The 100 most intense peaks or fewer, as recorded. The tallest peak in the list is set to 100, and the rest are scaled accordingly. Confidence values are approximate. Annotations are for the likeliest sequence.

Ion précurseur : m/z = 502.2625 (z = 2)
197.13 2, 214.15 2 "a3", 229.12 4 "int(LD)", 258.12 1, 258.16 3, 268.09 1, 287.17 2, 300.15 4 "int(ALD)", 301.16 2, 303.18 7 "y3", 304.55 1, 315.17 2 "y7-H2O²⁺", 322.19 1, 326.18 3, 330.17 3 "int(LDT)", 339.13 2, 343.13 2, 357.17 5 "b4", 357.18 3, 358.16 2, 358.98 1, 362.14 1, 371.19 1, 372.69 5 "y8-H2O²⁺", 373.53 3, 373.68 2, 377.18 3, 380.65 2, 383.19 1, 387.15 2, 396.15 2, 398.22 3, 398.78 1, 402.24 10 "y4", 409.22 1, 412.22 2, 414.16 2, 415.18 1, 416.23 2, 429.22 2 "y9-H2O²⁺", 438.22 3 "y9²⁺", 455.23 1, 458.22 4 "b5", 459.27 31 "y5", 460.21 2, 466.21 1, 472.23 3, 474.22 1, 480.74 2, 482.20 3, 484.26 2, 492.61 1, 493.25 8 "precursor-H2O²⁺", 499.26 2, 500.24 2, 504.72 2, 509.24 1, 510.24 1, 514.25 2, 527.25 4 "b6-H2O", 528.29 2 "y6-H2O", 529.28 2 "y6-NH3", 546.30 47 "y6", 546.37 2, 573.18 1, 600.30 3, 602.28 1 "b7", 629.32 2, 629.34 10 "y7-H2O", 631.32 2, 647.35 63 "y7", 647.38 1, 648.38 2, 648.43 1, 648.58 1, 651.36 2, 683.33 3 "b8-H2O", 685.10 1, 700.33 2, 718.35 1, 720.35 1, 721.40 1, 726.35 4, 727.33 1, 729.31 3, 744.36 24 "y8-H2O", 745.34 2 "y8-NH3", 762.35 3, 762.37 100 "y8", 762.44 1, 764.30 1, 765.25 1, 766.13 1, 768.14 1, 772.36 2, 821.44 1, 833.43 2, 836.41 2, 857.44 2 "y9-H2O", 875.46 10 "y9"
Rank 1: GALDTSGVAGR
ID confidence: confident, 99%
Modifications: none
Elemental formula: C40H70N14O16
Theoretical neutral mass: 1002.5094 Da
Precursor mass error: +1.0 ppm
Explained intensity: 75%
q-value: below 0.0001
From protein: Small ribosomal subunit protein uS12 (rpsL, A5FMY5)
Position in protein: 100-110
Organism: Flavobacterium johnsoniae
Measured neutral mass: 1002.510 Da
Order not shown by the fragments: G1-A2, A9-R11

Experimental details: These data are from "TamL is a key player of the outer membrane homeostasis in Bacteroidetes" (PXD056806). Source species: Flavobacterium johnsoniae. Sample details: medium: CYE medium. The enzyme used for digestion was trypsin. The mass spectrometer was timsTOF Pro.